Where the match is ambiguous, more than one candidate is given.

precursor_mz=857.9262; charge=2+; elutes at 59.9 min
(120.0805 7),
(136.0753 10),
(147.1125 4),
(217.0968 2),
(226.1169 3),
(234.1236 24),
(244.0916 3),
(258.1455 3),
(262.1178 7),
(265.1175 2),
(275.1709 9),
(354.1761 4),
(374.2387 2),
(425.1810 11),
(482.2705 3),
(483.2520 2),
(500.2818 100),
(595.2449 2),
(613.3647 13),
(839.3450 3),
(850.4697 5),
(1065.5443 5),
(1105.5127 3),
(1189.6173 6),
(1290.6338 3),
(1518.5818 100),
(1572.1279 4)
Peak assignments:
  147.1125 y1 +K
  275.1709 y2 +Q
  500.2818 y4 +PQ
  613.3647 y5 +I
  1189.6173 y10
  262.1178 b2 +NF
  425.1810 b3 +Y
  258.1455 y2-NH3
  482.2705 y4-H2O
  483.2520 y4-NH3
  595.2449 b5-H2O
  234.1236 a2
  226.1169 int(PQ)
  244.0916 int(NE)
  265.1175 int(YT)
  354.1761 int(PQQ)
  120.0805 imm F
  136.0753 imm Y
Possible sequences: {"NFYTSNEFVIPQQK": "99%"}
Molecular formula: C79H115N19O24 | Theoretical neutral mass: 1713.8362 Da | Precursor mass error: +0.9 ppm | Cleavages seen: 7 of 13 | Observed mass: 1713.838 Da | Residues the ladder does not order: N1-F2, S5-V9, P11-Q12

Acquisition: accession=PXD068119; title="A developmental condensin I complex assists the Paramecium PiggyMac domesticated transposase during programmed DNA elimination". The analysed material came from Paramecium tetraurelia. Digestion enzyme: trypsin. The experiment used timsTOF Pro 2 as its mass spectrometer.